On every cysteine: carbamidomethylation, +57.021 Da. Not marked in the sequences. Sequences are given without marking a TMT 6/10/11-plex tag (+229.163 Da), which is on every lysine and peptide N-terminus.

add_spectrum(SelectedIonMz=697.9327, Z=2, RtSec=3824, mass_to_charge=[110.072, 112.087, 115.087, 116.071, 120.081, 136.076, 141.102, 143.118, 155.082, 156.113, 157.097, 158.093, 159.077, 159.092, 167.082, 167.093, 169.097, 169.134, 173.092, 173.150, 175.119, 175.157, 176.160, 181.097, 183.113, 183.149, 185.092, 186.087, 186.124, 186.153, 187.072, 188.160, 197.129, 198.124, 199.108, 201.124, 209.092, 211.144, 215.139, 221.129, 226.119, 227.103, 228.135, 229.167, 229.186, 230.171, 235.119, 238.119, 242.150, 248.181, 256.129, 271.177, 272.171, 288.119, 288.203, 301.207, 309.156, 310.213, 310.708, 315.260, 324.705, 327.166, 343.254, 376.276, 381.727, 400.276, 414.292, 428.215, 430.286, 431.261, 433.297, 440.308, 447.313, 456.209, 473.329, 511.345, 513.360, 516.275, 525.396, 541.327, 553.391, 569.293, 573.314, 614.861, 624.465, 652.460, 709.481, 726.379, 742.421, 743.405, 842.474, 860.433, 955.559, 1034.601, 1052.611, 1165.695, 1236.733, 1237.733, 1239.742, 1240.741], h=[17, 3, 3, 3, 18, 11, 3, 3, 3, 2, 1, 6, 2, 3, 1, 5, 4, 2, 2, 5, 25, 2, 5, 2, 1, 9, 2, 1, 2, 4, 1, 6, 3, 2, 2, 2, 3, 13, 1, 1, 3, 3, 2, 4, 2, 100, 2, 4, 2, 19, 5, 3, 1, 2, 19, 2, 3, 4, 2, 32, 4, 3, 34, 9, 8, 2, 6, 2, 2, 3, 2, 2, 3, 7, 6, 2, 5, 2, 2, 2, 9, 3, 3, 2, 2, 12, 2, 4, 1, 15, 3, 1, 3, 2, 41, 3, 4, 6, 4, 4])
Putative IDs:
#1 LPLVPASAEIR (confidence 99%)
Modifications: only the fixed ones
Molecular formula: C61[13C]4H112N15[15N]O17
Mass error: +0.9 ppm
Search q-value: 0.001
Protein: 4-hydroxy-tetrahydrodipicolinate synthase (dapA, Q31M42)
Position in protein: 274-284
Neutral mass: 1393.851 Da
Identified fragments:
mz,ion
230.171,intact tag
1052.611,y10
343.254,b1
315.260,a1
175.119,y1
288.203,y2
743.405,y7
652.460,b4
553.391,b3
456.209,int. PASAE
158.093,y1-NH3
256.129,int. PAS
726.379,y7-NH3
310.213,int. PLV
238.119,int. PAS-H2O
842.474,y8
271.177,y2-NH3
327.166,int. PASA
955.559,y9
569.293,int. PASAEI
112.087,immonium R-NH3
525.396,a3
440.308,b2
624.465,a4
288.119,int. SAE
1034.601,y10-H2O

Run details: The sample comes from Synechococcus elongatus PCC 7942 = FACHB-805. Digest: trypsin. Instrument = Q Exactive HF.